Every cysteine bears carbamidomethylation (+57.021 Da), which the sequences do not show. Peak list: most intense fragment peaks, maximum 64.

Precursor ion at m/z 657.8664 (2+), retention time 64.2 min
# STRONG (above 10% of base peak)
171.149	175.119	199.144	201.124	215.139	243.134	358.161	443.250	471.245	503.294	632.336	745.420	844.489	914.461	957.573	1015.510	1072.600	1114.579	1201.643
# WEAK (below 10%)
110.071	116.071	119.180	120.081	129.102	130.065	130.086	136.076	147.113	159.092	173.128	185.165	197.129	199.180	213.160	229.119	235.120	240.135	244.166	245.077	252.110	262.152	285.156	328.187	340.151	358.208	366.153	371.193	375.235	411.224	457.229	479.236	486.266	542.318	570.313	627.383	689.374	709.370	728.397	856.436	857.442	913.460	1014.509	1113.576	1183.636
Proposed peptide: IEDLVLEQLSR
Reliability: confident
Runners-up: none close
Molecular formula: C57H99N15O20
Calculated monoisotopic mass: 1313.7191 Da
Matched intensity: 74%
Bond coverage: 10 of 10
Neutral mass: 1313.718 Da
Residues whose order the peaks leave open: none
Fragment matches: 173.13: internal LS-CO; 175.12: y1; 185.17: internal LV-CO; 201.12: internal LS; 213.16: internal LV; 215.14: a2; 229.12: internal DL; 243.13: b2; 245.08: internal ED; 262.15: y2; 328.19: internal DLV; 340.15: b3-H2O; 358.16: b3; 358.21: y3-NH3; 371.19: internal LEQ; 375.24: y3; 443.25: a4; 457.23: internal EDLV; 471.25: b4; 486.27: y4-NH3; 503.29: y4; 542.32: a5; 570.31: b5; 632.34: y5; 728.40: y6-NH3; 745.42: y6; 844.49: y7; 957.57: y8; 1072.60: y9; 1183.64: y10-H2O; 1201.64: y10

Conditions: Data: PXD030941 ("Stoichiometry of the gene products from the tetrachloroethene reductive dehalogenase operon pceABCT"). This sample is of Dehalobacter restrictus origin. Protein digestion was performed with trypsin. Setup: Orbitrap Exploris 480, HCD.